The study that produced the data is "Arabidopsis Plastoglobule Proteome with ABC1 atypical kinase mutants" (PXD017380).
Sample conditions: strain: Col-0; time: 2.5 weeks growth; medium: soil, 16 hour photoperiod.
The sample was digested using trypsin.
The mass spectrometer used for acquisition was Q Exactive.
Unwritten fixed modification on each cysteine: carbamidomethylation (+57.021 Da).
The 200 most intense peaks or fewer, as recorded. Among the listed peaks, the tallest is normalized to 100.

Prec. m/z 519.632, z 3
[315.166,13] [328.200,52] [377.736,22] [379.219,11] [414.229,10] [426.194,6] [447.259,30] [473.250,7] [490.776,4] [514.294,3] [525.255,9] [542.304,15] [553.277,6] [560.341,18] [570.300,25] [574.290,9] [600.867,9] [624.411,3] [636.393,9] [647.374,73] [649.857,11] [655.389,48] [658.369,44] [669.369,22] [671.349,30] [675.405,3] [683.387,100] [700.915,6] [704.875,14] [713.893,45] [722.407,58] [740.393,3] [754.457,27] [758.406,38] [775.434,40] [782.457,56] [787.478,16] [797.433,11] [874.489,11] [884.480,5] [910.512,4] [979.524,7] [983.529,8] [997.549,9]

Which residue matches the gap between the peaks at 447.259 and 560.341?
That is a gap of 113.082, so it matches leucine or isoleucine (L/I) (residue mass 113.084).

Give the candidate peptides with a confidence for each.
LQDRGIVQSINVSK (0.99)

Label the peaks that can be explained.
* 315.166 = int VQS
* 379.219 = y7-18^2
* 447.259 = y4
* 514.294 = y10-17^2
* 542.304 = a5
* 553.277 = b5-17
* 560.341 = y5
* 570.300 = b5
* 600.867 = y11^2
* 647.374 = y6
* 649.857 = y12-17^2
* 655.389 = a6
* 658.369 = y12^2
* 683.387 = b6
* 713.893 = y13-17^2
* 722.407 = y13^2
* 754.457 = a7
* 758.406 = y7-17
* 775.434 = y7
* 782.457 = b7
* 874.489 = y8
* 910.512 = b8
* 979.524 = b9-18
* 997.549 = b9